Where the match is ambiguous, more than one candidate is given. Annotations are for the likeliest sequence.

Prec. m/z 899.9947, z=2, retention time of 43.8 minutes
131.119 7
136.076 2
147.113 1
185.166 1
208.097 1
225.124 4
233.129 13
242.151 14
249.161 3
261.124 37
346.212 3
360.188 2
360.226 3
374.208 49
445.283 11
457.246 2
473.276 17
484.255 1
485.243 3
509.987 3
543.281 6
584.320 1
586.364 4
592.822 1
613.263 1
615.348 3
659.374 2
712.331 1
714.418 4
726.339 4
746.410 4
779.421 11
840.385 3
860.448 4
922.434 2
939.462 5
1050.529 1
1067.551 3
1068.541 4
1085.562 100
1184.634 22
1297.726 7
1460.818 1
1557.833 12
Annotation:
  147.113 y1 +K
  360.226 y3 +NV
  659.374 y6 +GEI
  746.410 y7 +S
  860.448 y8 +N
  1085.562 y10 +PQ
  543.281 y10^2+
  1184.634 y11 +V
  592.822 y11^2+
  1297.726 y12 +I
  1557.833 y14 +PY
  779.421 y14^2+
  242.151 b2 +LQ
  615.348 b5 +PYI
  714.418 b6 +V
  1067.551 y10-H2O
  1068.541 y10-NH3
  225.124 b2-NH3
  484.255 b4-H2O
  485.243 b4-NH3
  233.129 int. PY-CO
  261.124 int. PY
  374.208 int. PYI
  473.276 int. PYIV
  613.263 int. PQNSGE
  136.076 imm. Y
Proposed peptides: {"LQPYIVPQNSGEINVK": "99%"}
Monoisotopic mass: 1797.9625 Da
Precursor error: +6.9 ppm
Explained intensity: 86%
Bonds covered: 9 of 15
Source protein: Basic helix-loop-helix ARNT-like protein 2 (BMAL2, Q8WYA1)
Residues: 352-367
Organism: Homo sapiens
Observed mass: 1797.975 Da

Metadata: The origin of the sample is Homo sapiens. Digestion of the proteins employed trypsin. Fragmentation technique: HCD.